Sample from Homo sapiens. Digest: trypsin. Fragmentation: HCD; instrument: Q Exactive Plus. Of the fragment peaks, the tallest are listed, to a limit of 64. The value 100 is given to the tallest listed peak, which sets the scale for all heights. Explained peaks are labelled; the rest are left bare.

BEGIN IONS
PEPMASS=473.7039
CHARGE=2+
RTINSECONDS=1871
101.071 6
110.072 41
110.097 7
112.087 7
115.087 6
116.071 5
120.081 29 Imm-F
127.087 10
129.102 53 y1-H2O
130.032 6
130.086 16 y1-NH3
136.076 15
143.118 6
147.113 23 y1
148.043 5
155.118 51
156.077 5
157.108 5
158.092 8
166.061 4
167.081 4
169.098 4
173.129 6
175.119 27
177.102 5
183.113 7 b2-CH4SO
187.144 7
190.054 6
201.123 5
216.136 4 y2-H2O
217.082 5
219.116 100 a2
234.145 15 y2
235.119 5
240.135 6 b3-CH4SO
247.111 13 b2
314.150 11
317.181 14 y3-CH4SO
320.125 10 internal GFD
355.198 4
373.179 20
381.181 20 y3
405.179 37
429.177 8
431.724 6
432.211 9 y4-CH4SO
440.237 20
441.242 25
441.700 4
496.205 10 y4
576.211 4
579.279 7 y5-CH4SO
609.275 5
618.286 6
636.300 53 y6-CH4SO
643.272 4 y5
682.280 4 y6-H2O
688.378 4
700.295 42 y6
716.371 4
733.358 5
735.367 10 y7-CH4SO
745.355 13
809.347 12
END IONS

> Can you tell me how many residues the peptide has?
It contains 8 residues.

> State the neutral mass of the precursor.
Neutral mass: 945.393 Da; formula: (m/z − 1.00728) × 2.

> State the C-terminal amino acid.
K (lysine).

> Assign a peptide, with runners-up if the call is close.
{"M[Oxidation]VGFDM[Oxidation]SK": "99%"}

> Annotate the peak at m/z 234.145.
m/z 234.145, ion y2, the last 2 residues (SK), charge 1+.

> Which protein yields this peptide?
Sterol carrier protein 2 (SCP2, P22307), residues 275 to 282.